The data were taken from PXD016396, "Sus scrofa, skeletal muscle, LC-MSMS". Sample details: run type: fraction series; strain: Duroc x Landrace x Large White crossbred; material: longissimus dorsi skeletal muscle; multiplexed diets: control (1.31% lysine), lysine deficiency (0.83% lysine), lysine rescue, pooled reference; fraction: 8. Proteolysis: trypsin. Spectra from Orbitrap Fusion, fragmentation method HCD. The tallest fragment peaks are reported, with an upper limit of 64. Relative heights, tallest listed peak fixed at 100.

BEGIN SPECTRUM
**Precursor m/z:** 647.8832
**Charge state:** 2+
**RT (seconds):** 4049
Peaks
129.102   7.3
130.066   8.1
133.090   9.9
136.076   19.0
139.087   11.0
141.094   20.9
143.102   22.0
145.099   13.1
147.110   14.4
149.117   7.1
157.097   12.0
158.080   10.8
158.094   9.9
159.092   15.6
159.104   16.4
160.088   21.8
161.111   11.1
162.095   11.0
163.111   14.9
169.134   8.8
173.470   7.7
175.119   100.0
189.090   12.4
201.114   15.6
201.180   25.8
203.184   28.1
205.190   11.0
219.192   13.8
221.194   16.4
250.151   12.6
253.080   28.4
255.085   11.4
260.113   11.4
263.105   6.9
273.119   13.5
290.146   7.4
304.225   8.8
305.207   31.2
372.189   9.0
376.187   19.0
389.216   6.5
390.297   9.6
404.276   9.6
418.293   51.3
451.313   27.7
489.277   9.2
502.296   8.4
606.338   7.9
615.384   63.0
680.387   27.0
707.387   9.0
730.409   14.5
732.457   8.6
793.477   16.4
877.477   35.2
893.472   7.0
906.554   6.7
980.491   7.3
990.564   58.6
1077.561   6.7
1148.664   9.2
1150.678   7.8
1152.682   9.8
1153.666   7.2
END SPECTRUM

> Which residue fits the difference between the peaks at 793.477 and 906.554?
Here the gap is 113.077, a match for leucine or isoleucine (L/I) with its residue mass of 113.084.

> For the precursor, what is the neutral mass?
The calculation (m/z − 1.00728) × 2 returns 1293.752 Da.

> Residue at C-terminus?
R, arginine.

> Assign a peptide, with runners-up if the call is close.
[iTRAQ8plex]-IFDLLVDR (very high)

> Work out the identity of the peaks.
175.12 = y1 +R | 290.15 = y2 +D | 389.22 = y3 +V | 502.30 = y4 +L | 615.38 = y5 +L | 730.41 = y6 +D | 877.48 = y7 +F | 418.29 = b1 +[iTRAQ8plex]-I | 680.39 = b3 +FD | 793.48 = b4 +L | 906.55 = b5 +L | 158.09 = y1-NH3 | 273.12 = y2-NH3 | 372.19 = y3-NH3 | 390.30 = a1 | 376.19 = internal-FDL

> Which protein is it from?
NADH dehydrogenase [ubiquinone] 1 beta subcomplex subunit 10 (A0A8D0R7A9), residues 159 to 166; it is shared, with other genes numbering 2.

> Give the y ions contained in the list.
y1, y2, y3, y4, y5, y6 and y7.

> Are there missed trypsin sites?
There are none.

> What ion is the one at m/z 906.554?
m/z: 906.554 | Ion: b5 | Description: the first 5 residues (IFDLL), charge 1+